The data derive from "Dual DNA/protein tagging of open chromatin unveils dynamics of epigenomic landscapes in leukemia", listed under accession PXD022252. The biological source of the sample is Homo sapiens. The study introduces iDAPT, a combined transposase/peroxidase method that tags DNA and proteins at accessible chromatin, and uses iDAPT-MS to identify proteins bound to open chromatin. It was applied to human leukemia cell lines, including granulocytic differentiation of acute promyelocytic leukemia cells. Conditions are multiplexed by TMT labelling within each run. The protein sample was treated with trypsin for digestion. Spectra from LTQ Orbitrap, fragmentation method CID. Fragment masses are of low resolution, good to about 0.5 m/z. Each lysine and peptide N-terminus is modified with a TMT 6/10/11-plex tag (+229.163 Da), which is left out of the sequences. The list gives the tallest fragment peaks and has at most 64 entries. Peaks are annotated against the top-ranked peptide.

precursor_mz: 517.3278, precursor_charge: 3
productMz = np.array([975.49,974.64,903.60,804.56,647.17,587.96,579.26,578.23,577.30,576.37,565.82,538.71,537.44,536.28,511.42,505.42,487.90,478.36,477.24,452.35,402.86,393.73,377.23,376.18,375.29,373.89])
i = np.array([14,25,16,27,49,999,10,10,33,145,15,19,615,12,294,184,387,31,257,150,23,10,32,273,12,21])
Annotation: {"y1 +K": 376.18, "y2 +T": 477.24, "y3 +V": 576.37, "y4 +A": 647.17, "y5(2+) +V": 373.89, "b6": 804.56, "b6(2+)": 402.86, "b7 +V": 903.60, "b7(2+)": 452.35, "b8 +A": 974.64, "b8(2+)": 487.90, "b9(2+) +V": 537.44, "prec-H2O(3+)": 511.42, "y2+i": 478.36, "y3+i": 577.30, "b8+i": 975.49}
Sequences that fit:
1. FALGSVVAVTK | 99%
Monoisotopic mass: 1548.9645 Da
Mass error: -1.9 ppm
Matched intensity: 64%
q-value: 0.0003
Protein match: Exosome complex component 10 (EXOSC10, Q01780)
Taxon: Homo sapiens
Measured neutral mass: 1548.962 Da
Residues whose order the peaks leave open: F1-V6